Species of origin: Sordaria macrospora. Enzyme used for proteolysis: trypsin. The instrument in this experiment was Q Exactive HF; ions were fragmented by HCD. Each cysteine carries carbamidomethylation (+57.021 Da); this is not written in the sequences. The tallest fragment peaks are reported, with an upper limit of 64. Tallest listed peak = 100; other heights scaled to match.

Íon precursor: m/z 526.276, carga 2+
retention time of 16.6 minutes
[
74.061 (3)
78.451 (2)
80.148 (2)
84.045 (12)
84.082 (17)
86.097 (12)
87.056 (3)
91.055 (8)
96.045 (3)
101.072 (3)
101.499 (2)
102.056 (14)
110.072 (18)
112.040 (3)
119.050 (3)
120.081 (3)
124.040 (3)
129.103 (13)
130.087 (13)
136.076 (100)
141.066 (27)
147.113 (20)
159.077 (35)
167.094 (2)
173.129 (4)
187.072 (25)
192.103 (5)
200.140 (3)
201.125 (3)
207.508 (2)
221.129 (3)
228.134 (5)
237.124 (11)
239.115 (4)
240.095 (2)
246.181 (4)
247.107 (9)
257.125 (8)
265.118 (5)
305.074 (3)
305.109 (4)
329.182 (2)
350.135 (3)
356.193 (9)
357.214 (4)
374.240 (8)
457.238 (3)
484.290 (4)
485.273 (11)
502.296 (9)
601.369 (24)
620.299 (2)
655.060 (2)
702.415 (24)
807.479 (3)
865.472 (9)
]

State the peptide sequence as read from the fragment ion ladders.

In neutral form, the 2+ precursor at m/z 526.276 has a mass of 1050.537 Da.

y series, read from the C-terminus, starting from water plus a proton (19.018):
y1 147.113: +128.095 = K
y2 246.181: +99.068 = V
y3 374.240: +128.059 = Q
y4 502.296: +128.056 = Q
y5 601.369: +99.073 = V
y6 702.415: +101.046 = T
y7 865.472: +163.057 = Y
Intact peptide (MH+) less the final y ion: 186.07 = perhaps W, or A + D, or E + G (order unknown)

b ladder, starting at 1.007 for a proton, read from the N-terminus:
b? 187.072: +186.065 = perhaps W, or A + D, or E + G (order unknown)
b? 350.135: +163.063 = Y

Partial sequence: <gap 186.065>YTVQQVK.

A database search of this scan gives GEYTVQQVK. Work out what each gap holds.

The gap of 186.065 is GE, calculated 186.064.
Calculated mass 1050.535 Da; observed 1050.537 Da.

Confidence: near certain
Peak identities: 136.08 is Y immonium; 159.08 is a2+; 187.07 is b2+; 601.37 is y5+; 702.42 is y6+; 147.11 is y1+; 84.08 is K-NH3 immonium; 102.06 is E immonium; 129.10 is y1-H2O+; 130.09 is y1-NH3+; 84.05 is E-H2O immonium; 237.12 is int(YT-CO); 485.27 is y4-NH3+; 502.30 is y4+; 865.47 is y7+; 247.11 is int(YT-H2O); 356.19 is int(VQQ); 257.13 is int(QQ); 374.24 is y3+; 228.13 is int(VQ); 265.12 is int(YT); 246.18 is y2+; 357.21 is y3-NH3+; 484.29 is y4-H2O+; 173.13 is int(TV-CO); 457.24 is int(TVQQ); 101.07 is Q immonium; 200.14 is int(VQ-CO); 74.06 is T immonium; 201.13 is int(TV); 350.14 is b3+; 329.18 is int(TVQ)